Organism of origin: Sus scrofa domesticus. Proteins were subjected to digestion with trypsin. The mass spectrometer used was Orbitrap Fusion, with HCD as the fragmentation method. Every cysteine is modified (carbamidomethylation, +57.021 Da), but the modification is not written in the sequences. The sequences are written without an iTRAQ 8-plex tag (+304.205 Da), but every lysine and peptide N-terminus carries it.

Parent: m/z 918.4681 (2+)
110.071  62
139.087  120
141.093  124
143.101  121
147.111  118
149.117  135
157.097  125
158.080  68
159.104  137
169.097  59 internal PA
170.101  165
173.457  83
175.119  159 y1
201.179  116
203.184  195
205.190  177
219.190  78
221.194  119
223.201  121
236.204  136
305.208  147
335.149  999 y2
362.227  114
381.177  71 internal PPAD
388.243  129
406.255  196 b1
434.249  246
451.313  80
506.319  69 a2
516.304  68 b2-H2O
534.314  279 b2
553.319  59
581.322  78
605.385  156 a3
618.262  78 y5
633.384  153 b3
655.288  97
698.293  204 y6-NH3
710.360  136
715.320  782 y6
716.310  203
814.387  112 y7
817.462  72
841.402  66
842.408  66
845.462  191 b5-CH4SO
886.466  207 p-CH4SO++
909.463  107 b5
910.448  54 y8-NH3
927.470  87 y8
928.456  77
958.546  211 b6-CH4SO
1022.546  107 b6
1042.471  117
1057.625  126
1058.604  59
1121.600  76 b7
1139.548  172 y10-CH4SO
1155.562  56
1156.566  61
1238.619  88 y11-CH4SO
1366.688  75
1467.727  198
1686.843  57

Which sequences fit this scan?
TQVM[+15.9949]ELVPPADCR, confident, 99%

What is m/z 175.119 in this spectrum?
What appears at m/z 175.119 is y1, namely the last residue (R), charge 1+.